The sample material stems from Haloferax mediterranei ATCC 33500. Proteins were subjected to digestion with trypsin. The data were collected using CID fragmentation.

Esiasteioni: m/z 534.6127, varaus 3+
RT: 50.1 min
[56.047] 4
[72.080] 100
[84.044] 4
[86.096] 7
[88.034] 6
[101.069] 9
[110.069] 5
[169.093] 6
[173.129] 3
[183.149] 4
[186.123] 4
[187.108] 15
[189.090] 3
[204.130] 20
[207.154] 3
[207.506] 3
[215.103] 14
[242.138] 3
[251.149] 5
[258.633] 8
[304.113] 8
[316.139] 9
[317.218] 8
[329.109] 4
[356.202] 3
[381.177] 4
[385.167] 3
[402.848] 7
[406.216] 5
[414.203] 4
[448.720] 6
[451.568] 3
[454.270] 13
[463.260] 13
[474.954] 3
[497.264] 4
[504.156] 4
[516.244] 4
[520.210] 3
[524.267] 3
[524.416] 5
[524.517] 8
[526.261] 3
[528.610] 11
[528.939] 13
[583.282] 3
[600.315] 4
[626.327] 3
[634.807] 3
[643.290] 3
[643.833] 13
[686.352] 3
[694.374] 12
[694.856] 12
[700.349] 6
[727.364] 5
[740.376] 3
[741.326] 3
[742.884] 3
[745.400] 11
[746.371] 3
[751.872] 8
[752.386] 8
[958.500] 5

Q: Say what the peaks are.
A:
m/z 204.130: y(2)
m/z 317.218: y(3)
m/z 454.270: y(4)
m/z 745.400: y(6)
m/z 958.500: y(8)
m/z 643.833: y(11)++
m/z 694.374: y(12)++
m/z 751.872: y(13)++
m/z 215.103: b(2)
m/z 186.123: y(2)-H2O
m/z 600.315: y(5)-NH3
m/z 742.884: y(13)-H2O++
m/z 385.167: b(4)-H2O
m/z 741.326: b(7)-NH3
m/z 634.807: b(11)-NH3++
m/z 187.108: a(2)
m/z 528.610: p-H2O+++
m/z 528.939: p-NH3+++
m/z 251.149: int HL
m/z 304.113: int DTS
m/z 72.080: imm V
m/z 84.044: imm Q-NH3
m/z 86.096: imm L/I
m/z 101.069: imm Q
m/z 110.069: imm H

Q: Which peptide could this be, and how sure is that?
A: {"VDTSLQNVQYHLGK": 0.99}